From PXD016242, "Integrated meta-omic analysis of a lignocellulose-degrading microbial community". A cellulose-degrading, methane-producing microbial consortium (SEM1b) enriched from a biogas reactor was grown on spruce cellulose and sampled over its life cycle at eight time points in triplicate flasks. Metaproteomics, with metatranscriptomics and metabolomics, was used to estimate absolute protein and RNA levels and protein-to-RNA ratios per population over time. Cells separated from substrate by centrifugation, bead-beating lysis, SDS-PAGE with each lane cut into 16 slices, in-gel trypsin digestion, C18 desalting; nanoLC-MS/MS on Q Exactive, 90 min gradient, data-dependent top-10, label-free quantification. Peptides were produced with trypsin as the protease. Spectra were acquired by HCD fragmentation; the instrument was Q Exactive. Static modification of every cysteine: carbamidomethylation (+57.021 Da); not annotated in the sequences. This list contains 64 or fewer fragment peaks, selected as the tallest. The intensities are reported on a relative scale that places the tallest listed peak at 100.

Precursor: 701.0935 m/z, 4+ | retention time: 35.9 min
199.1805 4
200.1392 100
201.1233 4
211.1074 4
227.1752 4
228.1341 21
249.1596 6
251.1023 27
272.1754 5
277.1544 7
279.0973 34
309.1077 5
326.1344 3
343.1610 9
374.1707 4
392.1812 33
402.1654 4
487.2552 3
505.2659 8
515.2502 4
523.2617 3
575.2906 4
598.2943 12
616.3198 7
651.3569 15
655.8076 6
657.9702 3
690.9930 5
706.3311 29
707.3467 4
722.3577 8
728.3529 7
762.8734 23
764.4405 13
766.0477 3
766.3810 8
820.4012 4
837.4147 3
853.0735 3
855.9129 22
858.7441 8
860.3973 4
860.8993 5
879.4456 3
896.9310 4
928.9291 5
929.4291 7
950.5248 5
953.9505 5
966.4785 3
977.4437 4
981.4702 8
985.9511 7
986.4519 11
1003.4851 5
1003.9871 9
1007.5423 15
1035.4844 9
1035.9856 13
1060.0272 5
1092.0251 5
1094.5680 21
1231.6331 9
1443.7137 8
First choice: NIDYLIVNHM[Oxidation]EPDHSGWISNFRK (prob. 0.99)
Chemical formula: C125H185N35O37S
Calculated mass: 2800.3391 Da
Precursor error: +2.1 ppm
Cleavages seen: 16 of 22
Measured neutral mass: 2800.345 Da
Assigned peaks: 199.1805 int(LI-CO), 200.1392 a2, 201.1233 int(IS), 211.1074 b2-NH3, 227.1752 int(LI), 228.1341 b2, 249.1596 int(YL-CO), 251.1023 int(DY-CO), 277.1544 int(YL), 279.0973 int(DY), 326.1344 b3-NH3, 343.1610 b3, 392.1812 int(IDY), 505.2659 int(IDYL), 616.3198 y10 2+, 651.3569 y5, 722.3577 y12 2+, 728.3529 b12 2+, 764.4405 y6, 766.0477 y19 3+, 766.3810 y19 3+ 13C, 820.4012 y20 3+, 858.7441 y21 3+, 860.3973 y14 2+, 860.8993 y14 2+ 13C, 896.9310 y15-CH4SO 2+, 928.9291 y15 2+, 929.4291 y15 2+ 13C, 950.5248 y7, 953.9505 y16-CH4SO 2+, 977.4437 y16-NH3 2+, 985.9511 y16 2+, 986.4519 y16 2+ 13C, 1003.4851 y17-CH4SO 2+, 1003.9871 y17-CH4SO 2+ 13C, 1007.5423 y8, 1035.4844 y17 2+, 1035.9856 y17 2+ 13C, 1060.0272 y18-CH4SO 2+, 1092.0251 y18 2+, 1094.5680 y9, 1231.6331 y10, 1443.7137 y12